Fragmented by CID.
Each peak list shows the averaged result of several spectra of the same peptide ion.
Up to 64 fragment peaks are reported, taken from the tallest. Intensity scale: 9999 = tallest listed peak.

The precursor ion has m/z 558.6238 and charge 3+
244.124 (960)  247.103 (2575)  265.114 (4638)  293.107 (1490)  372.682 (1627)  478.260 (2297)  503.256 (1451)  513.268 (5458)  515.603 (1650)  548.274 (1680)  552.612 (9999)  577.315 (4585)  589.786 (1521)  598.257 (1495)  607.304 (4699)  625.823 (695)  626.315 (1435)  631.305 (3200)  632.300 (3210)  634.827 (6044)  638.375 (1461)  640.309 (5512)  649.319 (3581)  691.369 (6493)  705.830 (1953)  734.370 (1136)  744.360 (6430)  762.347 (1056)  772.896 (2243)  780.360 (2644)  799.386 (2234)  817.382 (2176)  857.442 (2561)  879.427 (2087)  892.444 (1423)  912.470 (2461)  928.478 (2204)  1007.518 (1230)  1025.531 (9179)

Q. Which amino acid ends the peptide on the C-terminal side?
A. K, lysine.

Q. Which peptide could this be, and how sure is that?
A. EYLDKPALHETMVK
Probability: 99%
Competing matches: -

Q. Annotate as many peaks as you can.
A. p-H2O^3 (552.612), y9 (1025.531), y12^2 (691.369), y6 (744.360), y11^2 (634.827), b11-H2O^2 (640.309), y9^2 (513.268), y5 (607.304), a2 (265.114), y10^2 (577.315), internal PALHET (649.319), b5-H2O (631.305), y7 (857.442), b8-H2O (912.470), y4 (478.260), y13^2 (772.896), b7-H2O (799.386), y8 (928.478), b12-H2O^2 (705.830), internal PALHE (548.274), y13^3 (515.603), y6^2 (372.682), b10-H2O^2 (589.786), b2 (293.107), y11-NH3^2 (626.315), y9-H2O (1007.518), internal DK (244.124), y11-H2O^2 (625.823)